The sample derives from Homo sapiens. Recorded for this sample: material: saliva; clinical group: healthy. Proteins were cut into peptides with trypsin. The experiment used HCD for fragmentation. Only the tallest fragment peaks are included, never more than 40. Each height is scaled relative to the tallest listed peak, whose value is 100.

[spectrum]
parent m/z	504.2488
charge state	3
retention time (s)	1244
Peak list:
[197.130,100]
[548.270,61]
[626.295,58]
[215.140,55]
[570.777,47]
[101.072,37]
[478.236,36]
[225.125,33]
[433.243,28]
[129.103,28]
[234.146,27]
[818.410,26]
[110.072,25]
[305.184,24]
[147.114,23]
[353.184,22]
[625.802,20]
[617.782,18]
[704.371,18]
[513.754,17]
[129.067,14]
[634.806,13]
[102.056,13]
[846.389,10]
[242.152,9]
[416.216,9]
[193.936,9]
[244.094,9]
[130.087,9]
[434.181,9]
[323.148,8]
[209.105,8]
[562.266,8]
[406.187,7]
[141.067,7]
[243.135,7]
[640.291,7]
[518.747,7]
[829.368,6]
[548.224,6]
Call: ELQNAHNGVN(deam)QASK 0.95
Elemental formula: C61H99N21O24
Bond coverage: 10 of 13
From protein: Suprabasin (SBSN, Q6UWP8)
Residues: 526-539
Taxon: Homo sapiens
Neutral mass: 1509.725 Da
Residues the ladder does not order: E1-L2, N7-V9
What each peak is: 548.270 is y5, 626.295 is y12-NH3++, 215.140 is a2, 570.777 is y11++, 101.072 is imm Q, 478.236 is y9++, 225.125 is b2-H2O, 433.243 is y4, 129.103 is y1-H2O, 234.146 is y2, 818.410 is y8, 110.072 is imm H, 305.184 is y3, 147.114 is y1, 353.184 is b3-H2O, 625.802 is y12-H2O++, 513.754 is y10++, 634.806 is y12++, 102.056 is a1, 846.389 is b8-H2O, 242.152 is int. LQ, 416.216 is y4-NH3, 244.094 is int. N(deam)Q, 130.087 is y1-NH3, 323.148 is int. NAH, 209.105 is int. AH, 562.266 is y11-NH3++, 243.135 is b2